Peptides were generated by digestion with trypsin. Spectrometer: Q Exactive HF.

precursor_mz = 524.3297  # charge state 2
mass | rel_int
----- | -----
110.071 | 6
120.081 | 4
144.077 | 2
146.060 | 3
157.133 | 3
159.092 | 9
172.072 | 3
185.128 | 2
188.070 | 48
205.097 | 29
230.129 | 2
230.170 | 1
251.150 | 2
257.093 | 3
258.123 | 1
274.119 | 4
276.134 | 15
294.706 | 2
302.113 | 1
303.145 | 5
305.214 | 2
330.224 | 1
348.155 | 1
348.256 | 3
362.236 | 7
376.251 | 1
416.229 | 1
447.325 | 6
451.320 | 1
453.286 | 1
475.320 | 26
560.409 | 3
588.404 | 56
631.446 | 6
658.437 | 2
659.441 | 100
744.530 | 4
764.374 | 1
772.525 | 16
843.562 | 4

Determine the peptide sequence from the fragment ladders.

The precursor is at m/z 524.3297, its charge is 2+, and its neutral mass is 1046.645 Da.

We read the b series from the N-terminus, starting from a proton (1.007):
b1 362.236: +361.229 = G with the terminal +304.21
b2 475.320: +113.084 = L/I
b3 588.404: +113.084 = L/I
b4 659.441: +71.037 = A
b5 772.525: +113.084 = L/I
b6 843.562: +71.037 = A
Subtract the last b ion from the whole peptide (MH+, less water): 186.08 = W

The peptide assignment is [TMTpro]-GILAIAW, for which the calculated mass is 1046.645 Da. Telling L from I takes more than these masses.

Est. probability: 99%
Peak annotations:
- internal LA-28, 157.133
- immonium W, 159.092
- internal LA, 185.128
- y1, 205.097
- y2-18, 258.123
- y2, 276.134
- cleaved tag, 305.214
- b1, 362.236
- a2, 447.325
- b2, 475.320
- a3, 560.409
- b3, 588.404
- a4, 631.446
- b4, 659.441
- a5, 744.530
- b5, 772.525
- b6, 843.562